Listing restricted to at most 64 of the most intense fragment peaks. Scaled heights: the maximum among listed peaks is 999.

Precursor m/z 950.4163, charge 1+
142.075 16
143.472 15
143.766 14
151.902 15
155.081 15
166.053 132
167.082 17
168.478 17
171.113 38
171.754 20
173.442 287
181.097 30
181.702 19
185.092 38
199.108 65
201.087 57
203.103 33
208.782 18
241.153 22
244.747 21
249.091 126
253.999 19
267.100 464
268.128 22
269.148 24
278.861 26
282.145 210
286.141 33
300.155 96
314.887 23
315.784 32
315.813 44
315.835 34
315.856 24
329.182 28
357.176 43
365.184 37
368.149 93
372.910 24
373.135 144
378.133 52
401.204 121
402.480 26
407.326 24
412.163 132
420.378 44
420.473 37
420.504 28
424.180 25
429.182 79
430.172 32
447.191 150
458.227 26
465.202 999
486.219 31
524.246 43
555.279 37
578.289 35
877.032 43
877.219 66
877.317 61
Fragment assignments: 166.05 (y1), 267.10 (y2), 368.15 (y3), 465.20 (y4), 578.29 (y5), 201.09 (b2), 373.14 (b4), 486.22 (b5), 203.10 (y2-CH4SO), 249.09 (y2-H2O), 401.20 (y4-CH4SO), 447.19 (y4-H2O), 458.23 (a5), 171.11 (int. PT-CO), 181.10 (int. PT-H2O), 199.11 (int. PT), 282.15 (int. PTT-H2O), 286.14 (int. GDL), 300.16 (int. PTT)
Peptide: AEGDLPTTM[Oxidation], probability 99%
Cleavages seen: 6 of 8
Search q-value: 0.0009
Protein: ATP-dependent RNA helicase A (DHX9, Q08211)
Location: 101-109
Species: Homo sapiens
Order not fixed by the main ion series: A1-E2, G3-D4

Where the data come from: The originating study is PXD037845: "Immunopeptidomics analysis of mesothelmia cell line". The sample was taken from Homo sapiens. These are peptides measured without any protease digest. Note that the instrument was Orbitrap Fusion.